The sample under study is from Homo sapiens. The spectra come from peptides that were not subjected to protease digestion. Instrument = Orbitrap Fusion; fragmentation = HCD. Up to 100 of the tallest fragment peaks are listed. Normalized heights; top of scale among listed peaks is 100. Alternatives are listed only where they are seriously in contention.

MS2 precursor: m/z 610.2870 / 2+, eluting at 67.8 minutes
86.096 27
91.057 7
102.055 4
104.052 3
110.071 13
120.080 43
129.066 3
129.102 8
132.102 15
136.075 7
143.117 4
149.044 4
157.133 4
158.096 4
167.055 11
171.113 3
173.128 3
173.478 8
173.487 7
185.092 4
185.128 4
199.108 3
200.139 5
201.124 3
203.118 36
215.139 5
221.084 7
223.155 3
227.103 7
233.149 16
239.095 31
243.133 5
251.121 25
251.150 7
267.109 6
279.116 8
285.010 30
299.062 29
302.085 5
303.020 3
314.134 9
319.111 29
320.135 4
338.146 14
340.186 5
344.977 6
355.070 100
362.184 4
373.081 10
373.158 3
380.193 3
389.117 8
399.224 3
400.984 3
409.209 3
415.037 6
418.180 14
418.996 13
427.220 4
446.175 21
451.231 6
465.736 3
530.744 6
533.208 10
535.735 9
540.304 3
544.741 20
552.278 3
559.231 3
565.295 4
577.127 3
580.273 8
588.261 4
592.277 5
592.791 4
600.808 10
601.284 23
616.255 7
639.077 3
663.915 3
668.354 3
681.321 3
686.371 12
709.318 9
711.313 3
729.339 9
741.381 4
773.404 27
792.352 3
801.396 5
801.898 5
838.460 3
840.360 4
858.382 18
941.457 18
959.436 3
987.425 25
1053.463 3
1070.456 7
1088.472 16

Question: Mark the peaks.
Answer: 132.102 (y1 +L) | 233.149 (y2 +T) | 741.381 (y6) | 941.457 (y8 +AE) | 279.116 (b2 +FM) | 616.255 (b5 +AEH) | 729.339 (b6 +L) | 858.382 (b7 +E) | 987.425 (b8 +E) | 1088.472 (b9 +T) | 544.741 (b9^2) | 215.139 (y2-H2O) | 362.184 (y6-H2O^2) | 1070.456 (b9-H2O) | 535.735 (b9-H2O^2) | 251.121 (a2) | 588.261 (a5) | 601.284 (p-H2O^2) | 320.135 (internal AEH-H2O) | 338.146 (internal AEH) | 380.193 (internal EHL) | 451.231 (internal AEHL) | 86.096 (immonium L/I) | 102.055 (immonium E) | 104.052 (immonium M) | 110.071 (immonium H) | 120.080 (immonium F)

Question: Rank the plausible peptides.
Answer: FMAEHLEETL - 99%